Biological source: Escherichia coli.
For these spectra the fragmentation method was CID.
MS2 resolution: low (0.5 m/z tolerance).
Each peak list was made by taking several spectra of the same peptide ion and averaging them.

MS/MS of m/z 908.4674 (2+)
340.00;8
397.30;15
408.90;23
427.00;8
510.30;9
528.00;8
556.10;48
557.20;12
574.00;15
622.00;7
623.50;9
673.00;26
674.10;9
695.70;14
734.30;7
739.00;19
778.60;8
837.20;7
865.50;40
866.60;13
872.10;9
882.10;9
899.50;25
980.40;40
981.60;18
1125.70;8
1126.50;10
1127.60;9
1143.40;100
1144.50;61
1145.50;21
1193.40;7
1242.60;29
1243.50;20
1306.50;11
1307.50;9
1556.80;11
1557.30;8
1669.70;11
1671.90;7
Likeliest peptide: Q(-17.03)EVSFVYDNQLLHLK
Probability: 99%
Formula: C84H126N20O25 | Monoisotopic mass: 1814.9203 Da | Explained intensity: 87% | Cleavages seen: 11 of 14 | Protein: Membrane-bound lysozyme inhibitor of C-type lysozyme (mliC, P28224)
Annotation: b3 = 340.00; y3 = 397.30; b4-18 = 408.90; b4 = 427.00; y4 = 510.30; b5-18 = 556.10; b5 = 574.00; y10(2+) = 622.00; y5 = 623.50; b6 = 673.00; b6+i = 674.10; y11(2+) = 695.70; y6-17 = 734.30; y12(2+) = 739.00; b13(2+) = 778.60; y7 = 865.50; y7+i = 866.60; precursor-18(2+) = 899.50; y8 = 980.40; y8+i = 981.60; y9-18 = 1125.70; y9-17 = 1126.50; y9 = 1143.40; y9+i = 1144.50; b10 = 1193.40; y10 = 1242.60; y10+i = 1243.50; b11 = 1306.50; b11+i = 1307.50; b13 = 1556.80; b14 = 1669.70